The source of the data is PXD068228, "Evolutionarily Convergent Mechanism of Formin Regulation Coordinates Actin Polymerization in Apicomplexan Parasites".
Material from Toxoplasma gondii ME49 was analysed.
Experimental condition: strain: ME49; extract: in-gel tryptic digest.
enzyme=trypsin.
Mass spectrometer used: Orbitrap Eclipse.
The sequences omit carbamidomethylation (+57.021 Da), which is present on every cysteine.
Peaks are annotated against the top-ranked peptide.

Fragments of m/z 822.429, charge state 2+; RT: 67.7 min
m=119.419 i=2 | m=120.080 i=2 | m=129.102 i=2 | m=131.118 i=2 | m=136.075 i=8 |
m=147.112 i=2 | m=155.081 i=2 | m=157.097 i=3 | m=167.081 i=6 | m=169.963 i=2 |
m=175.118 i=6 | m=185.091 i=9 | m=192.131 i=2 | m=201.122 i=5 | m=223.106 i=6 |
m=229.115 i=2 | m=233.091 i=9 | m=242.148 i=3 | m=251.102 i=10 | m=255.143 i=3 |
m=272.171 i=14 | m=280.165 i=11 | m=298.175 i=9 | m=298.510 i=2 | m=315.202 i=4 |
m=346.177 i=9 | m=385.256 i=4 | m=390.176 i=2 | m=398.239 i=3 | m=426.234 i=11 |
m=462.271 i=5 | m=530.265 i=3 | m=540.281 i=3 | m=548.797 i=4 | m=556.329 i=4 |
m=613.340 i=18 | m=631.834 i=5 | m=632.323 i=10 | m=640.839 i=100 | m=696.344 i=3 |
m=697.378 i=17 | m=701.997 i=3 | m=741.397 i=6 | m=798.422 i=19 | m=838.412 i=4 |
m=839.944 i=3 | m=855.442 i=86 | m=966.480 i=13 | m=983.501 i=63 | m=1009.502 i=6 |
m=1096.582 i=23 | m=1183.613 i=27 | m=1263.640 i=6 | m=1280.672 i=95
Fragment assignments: {"y1": 175.118, "y2": 272.171, "y3": 385.256, "y6": 613.340, "y7": 741.397, "y8": 798.422, "y9": 855.442, "y10": 983.501, "y11": 1096.582, "y11(2+)": 548.797, "y12": 1183.613, "y13": 1280.672, "y13(2+)": 640.839, "y14(2+)": 697.378, "b2": 251.102, "y2-NH3": 255.143, "y9-NH3": 838.412, "y10-NH3": 966.480, "y11-NH3(2+)": 540.281, "y13-NH3": 1263.640, "y13-H2O(2+)": 631.834, "y13-NH3(2+)": 632.323, "b2-H2O": 233.091, "b3-H2O": 346.177, "b5-H2O": 530.265, "a2": 223.106, "int. PS-CO": 157.097, "int. PS-H2O": 167.081, "int. PS": 185.091, "int. SL": 201.122, "int. LQ": 242.148, "int. SLP-H2O": 280.165, "int. SLP": 298.175, "int. PSLQ": 426.234, "imm Y": 136.075}
Suggested sequence: YSLPSLQGGQGGNLPR
Confidence: 0.99
Other possibilities: none in contention
Mods: none | Elemental formula: C71H114N22O23 | Theoretical neutral mass: 1642.8427 Da | Explained intensity: 92% | Precursor neutral mass: 1642.843 Da | Order taken from the database: Y1-S2, G11-N13